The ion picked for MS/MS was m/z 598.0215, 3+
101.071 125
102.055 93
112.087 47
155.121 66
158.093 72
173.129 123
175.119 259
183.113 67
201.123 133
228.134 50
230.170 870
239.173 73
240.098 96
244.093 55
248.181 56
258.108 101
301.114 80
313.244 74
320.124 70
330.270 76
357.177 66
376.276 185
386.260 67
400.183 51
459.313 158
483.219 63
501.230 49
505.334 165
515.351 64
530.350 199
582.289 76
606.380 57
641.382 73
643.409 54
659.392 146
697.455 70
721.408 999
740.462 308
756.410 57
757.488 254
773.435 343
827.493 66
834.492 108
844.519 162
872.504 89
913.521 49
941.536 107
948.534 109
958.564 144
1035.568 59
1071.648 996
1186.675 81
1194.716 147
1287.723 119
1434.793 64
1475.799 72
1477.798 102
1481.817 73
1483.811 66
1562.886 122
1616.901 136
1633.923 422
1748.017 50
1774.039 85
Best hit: [+229.1629]-KFTDLNSPQK[+229.1629]R, probability 0.95 or K[+229.1629]FTDLNSPQK[+229.1629]R, probability 0.05
Mods: a TMT 6/10/11-plex tag on the N-terminus and a TMT 6/10/11-plex tag on K10 | Molecular formula: C74[13C]8H136N20[15N]2O22 | Mass error: +1.0 ppm | Neutral mass: 1791.043 Da | Order not shown by the fragments: P8-K10
Explained peaks (best match): 101.07 = imm(Q) | 112.09 = imm(R-NH3) | 158.09 = y1-NH3 | 175.12 = y1 | 228.13 = int. LN | 230.17 = intact tag | 330.27 = a1 | 505.33 = b2 | 515.35 = y2-NH3 | 606.38 = b3 | 643.41 = y3-NH3 | 721.41 = b4 | 740.46 = y4-NH3 | 757.49 = y4 | 827.49 = y5-NH3 | 834.49 = b5 | 844.52 = y5 | 941.54 = y6-NH3 | 948.53 = b6 | 958.56 = y6 | 1035.57 = b7 | 1071.65 = y7 | 1186.68 = y8 | 1287.72 = y9 | 1434.79 = y10

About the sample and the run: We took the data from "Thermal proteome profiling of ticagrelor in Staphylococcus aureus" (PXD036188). In terms of species, the sample is from Staphylococcus aureus. Sample conditions: tmt mix: ticagrelor doses and temperatures (2D thermal proteome profiling). The protein sample was treated with trypsin for digestion. MS instrument: Q Exactive.